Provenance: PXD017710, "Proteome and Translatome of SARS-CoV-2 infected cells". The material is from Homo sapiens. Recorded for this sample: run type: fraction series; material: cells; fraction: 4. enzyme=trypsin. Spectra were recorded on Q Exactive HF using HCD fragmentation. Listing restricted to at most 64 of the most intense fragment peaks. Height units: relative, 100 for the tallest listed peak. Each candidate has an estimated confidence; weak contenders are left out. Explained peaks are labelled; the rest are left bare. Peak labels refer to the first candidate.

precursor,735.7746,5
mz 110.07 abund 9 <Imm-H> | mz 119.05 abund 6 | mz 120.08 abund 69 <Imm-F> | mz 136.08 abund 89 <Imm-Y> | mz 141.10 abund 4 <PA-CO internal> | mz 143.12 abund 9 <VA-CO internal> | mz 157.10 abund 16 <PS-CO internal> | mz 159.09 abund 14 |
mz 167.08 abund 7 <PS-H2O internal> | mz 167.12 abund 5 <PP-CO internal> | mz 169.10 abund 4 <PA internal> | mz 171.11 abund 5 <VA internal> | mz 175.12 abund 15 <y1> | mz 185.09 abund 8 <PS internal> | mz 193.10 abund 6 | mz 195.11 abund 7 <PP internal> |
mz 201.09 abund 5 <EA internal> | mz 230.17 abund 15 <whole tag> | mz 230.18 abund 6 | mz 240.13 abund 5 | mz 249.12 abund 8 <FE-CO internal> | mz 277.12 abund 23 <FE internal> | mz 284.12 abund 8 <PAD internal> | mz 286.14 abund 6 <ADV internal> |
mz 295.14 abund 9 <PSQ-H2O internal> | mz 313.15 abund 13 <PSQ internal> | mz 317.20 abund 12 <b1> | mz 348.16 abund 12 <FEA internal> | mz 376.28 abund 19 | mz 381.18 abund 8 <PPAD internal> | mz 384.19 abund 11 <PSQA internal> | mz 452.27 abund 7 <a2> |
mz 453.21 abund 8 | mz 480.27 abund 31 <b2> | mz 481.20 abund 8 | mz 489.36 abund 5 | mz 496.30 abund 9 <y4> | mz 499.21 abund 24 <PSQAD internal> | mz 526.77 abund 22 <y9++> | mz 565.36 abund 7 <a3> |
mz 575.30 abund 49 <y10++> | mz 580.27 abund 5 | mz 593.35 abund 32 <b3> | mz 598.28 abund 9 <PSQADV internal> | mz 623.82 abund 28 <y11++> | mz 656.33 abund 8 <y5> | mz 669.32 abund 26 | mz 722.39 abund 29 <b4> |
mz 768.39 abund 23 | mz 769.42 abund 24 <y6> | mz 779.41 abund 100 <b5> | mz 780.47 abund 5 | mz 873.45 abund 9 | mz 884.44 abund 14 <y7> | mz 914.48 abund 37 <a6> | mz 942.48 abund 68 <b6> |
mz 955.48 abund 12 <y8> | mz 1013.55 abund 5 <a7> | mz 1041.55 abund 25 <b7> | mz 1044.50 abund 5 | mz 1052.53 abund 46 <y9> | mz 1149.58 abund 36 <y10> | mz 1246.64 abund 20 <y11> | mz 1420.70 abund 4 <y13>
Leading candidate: [TMT6plex]-SYIEGYVPSQADVAVFEAVSSPPPADLC[Carbamidomethyl]HALR [99%]
Molecular formula: C162[13C]4H253N40[15N]O51S; Calculated monoisotopic mass: 3673.8289 Da; Bond coverage: 17 of 31; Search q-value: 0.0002